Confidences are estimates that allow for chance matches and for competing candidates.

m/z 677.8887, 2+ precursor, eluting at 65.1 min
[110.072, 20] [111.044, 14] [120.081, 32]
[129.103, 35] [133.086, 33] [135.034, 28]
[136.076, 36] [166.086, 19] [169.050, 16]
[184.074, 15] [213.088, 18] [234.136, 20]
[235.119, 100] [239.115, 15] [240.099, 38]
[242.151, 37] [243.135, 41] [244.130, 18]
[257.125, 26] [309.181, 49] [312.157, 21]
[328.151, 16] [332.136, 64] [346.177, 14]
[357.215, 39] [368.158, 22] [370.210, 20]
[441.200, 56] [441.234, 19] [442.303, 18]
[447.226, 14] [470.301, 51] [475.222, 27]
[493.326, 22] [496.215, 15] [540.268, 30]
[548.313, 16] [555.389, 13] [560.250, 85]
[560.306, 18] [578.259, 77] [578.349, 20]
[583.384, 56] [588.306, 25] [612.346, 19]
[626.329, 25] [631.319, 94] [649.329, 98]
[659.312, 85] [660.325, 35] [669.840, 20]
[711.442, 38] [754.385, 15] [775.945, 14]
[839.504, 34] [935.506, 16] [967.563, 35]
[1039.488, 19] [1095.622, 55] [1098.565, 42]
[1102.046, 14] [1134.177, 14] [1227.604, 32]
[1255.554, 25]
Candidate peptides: {"KDILLQQQQQL": "99%"}
Modifications: none
Molecular formula: C59H103N17O19
Theoretical neutral mass: 1353.7616 Da
Error: +0.9 ppm
Share of listed intensity explained: 23%
Species: Homo sapiens
Marked peaks:
[110.072, 20](n/a) [111.044, 14](n/a) [120.081, 32](n/a)
[129.103, 35](n/a) [133.086, 33](n/a) [135.034, 28](n/a)
[136.076, 36](n/a) [166.086, 19](n/a) [169.050, 16](n/a)
[184.074, 15](n/a) [213.088, 18](n/a) [234.136, 20](n/a)
[235.119, 100](n/a) [239.115, 15](n/a) [240.099, 38](n/a)
[242.151, 37](y2-H2O) [243.135, 41](y2-NH3) [244.130, 18](b2)
[257.125, 26](n/a) [309.181, 49](n/a) [312.157, 21](n/a)
[328.151, 16](n/a) [332.136, 64](n/a) [346.177, 14](n/a)
[357.215, 39](b3) [368.158, 22](n/a) [370.210, 20](y3-H2O)
[441.200, 56](n/a) [441.234, 19](n/a) [442.303, 18](a4)
[447.226, 14](n/a) [470.301, 51](b4) [475.222, 27](n/a)
[493.326, 22](n/a) [496.215, 15](n/a) [540.268, 30](n/a)
[548.313, 16](b9 2+) [555.389, 13](a5) [560.250, 85](n/a)
[560.306, 18](n/a) [578.259, 77](n/a) [578.349, 20](n/a)
[583.384, 56](b5) [588.306, 25](n/a) [612.346, 19](b10 2+)
[626.329, 25](n/a) [631.319, 94](n/a) [649.329, 98](n/a)
[659.312, 85](n/a) [660.325, 35](n/a) [669.840, 20](n/a)
[711.442, 38](b6) [754.385, 15](n/a) [775.945, 14](n/a)
[839.504, 34](b7) [935.506, 16](n/a) [967.563, 35](b8)
[1039.488, 19](n/a) [1095.622, 55](b9) [1098.565, 42](n/a)
[1102.046, 14](n/a) [1134.177, 14](n/a) [1227.604, 32](n/a)
[1255.554, 25](n/a)

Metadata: In terms of species, the sample is from Homo sapiens. Conditions of this sample: material: primary tumor tissue (large intestine); clinical group: colorectal adenocarcinoma; extract: HLA class I peptides (W6/32 immunoprecipitation). No protease was used to prepare these peptides. Source instrument: Orbitrap Ascend.